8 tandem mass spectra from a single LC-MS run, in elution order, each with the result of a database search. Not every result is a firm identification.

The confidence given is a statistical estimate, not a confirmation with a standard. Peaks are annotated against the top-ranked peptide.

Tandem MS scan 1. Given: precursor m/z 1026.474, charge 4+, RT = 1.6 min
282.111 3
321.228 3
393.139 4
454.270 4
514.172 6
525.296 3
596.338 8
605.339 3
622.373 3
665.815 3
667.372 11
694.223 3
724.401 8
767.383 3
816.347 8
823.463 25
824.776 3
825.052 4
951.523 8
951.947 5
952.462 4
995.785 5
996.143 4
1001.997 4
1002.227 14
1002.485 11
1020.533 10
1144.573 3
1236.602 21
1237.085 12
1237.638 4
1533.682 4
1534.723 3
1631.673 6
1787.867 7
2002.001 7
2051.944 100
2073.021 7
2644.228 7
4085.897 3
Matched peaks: -
Proposed peptide: none found

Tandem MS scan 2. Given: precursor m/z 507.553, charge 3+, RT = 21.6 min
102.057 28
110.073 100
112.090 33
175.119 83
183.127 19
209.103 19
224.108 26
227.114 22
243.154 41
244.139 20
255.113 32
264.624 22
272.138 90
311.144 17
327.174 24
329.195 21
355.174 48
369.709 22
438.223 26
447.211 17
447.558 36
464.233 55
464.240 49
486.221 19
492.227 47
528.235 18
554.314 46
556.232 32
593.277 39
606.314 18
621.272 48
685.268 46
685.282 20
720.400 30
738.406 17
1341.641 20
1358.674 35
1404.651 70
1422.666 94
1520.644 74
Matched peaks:
  175.12 y1
  243.15 y4^2
  272.14 b2
  556.23 b4
  685.27 b5
  554.31 y5-H3PO4
  738.41 y7-H3PO4
  369.71 y7-H3PO4^2
  255.11 b2-NH3
  355.17 b3-CH4SO
  244.14 a2
  528.24 a4
  486.22 precursor-CH4SO^3
  1520.64 precursor
  102.06 immonium E
  110.07 immonium H
Proposed peptide: RDM[+15.9949]HEPSS[+79.9663]PGRR
Probability: 0.80
Other candidates: RDM[+15.9949]HEPS[+79.9663]SPGRR, probability 0.15
Positional isomers that this scan does not fully resolve.

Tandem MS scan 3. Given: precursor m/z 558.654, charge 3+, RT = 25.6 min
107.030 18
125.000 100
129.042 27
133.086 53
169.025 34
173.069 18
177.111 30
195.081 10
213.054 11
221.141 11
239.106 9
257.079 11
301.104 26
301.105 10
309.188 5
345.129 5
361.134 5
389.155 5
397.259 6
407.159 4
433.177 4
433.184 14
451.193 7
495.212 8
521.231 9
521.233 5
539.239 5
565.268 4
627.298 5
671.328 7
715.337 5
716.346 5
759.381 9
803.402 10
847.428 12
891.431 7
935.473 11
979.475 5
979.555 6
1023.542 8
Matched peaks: -
Proposed peptide: none found

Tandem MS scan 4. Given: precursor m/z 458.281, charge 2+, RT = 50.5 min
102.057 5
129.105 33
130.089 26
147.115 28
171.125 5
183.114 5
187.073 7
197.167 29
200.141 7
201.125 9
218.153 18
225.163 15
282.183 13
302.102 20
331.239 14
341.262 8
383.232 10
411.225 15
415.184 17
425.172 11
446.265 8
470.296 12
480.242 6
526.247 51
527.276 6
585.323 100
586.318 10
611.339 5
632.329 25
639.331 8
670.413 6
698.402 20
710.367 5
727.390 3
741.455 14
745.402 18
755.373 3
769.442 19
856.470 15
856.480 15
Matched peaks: -
Proposed peptide: no reliable match

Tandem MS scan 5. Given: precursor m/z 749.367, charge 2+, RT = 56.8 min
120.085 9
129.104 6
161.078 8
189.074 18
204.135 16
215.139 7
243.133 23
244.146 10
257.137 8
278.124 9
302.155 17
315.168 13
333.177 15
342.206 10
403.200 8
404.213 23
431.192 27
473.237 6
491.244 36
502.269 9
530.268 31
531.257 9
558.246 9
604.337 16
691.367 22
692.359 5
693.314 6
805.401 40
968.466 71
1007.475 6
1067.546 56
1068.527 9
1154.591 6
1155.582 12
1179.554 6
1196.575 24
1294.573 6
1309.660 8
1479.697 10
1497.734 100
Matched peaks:
  204.14 y2
  333.18 y3
  404.21 y4
  491.24 y5
  604.34 y6
  691.37 y7
  805.40 y8
  403.20 y8^2
  968.47 y9
  1067.55 y10
  1196.58 y11
  1309.66 y12
  302.16 b3
  431.19 b4
  530.27 b5
  1007.48 b9
  1294.57 b12
  315.17 y3-H2O
  473.24 y5-H2O
  1179.55 y11-NH3
  502.27 a5
  215.14 int. LE-CO
  243.13 int. LE
Proposed peptide: GMLEVYNSLSAEGK
Probability: 0.99
Other candidates: none

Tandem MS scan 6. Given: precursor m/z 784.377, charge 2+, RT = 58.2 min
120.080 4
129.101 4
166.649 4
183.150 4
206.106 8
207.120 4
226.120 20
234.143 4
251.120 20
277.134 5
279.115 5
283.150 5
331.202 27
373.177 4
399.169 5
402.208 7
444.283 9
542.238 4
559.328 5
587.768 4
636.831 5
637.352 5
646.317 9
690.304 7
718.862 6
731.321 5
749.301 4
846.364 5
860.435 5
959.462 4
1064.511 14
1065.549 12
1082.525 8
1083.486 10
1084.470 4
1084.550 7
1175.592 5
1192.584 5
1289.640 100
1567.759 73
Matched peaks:
  234.14 y2
  331.20 y3
  444.28 y4
  860.44 y8
  1064.51 y10
  1192.58 y11
  1289.64 y12
  718.86 y13^2
  279.12 b2
  129.10 y1-H2O
  690.30 b6-H2O
  251.12 a2
  226.12 int. PQ
  120.08 immonium F
Proposed peptide: MFPQGFETADLPSK
Probability: 0.99
Other candidates: none

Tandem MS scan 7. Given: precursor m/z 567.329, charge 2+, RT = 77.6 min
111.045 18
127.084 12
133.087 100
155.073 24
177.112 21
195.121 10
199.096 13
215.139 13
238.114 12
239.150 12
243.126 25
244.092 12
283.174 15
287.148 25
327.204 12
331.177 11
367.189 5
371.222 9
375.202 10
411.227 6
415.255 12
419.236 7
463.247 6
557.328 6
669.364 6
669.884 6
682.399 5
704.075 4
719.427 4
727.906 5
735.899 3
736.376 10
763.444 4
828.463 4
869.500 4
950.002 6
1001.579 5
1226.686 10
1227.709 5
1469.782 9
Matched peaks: -
Proposed peptide: none found

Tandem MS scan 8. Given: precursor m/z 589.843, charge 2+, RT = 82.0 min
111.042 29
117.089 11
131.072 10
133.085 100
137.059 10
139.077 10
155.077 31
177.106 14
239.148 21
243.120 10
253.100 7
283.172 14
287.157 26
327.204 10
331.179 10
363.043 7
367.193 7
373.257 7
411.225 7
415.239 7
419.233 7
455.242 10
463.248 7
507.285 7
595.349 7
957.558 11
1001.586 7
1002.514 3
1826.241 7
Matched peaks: -
Proposed peptide: no reliable match

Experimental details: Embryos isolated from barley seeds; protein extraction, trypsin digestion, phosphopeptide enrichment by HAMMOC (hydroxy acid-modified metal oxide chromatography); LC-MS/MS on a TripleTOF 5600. Sample details: organism: Hordeum vulgare; material: seed embryo; extract: phosphopeptide enrichment (HAMMOC). The proteins had been digested by trypsin. The experiment used TripleTOF 5600 as its mass spectrometer.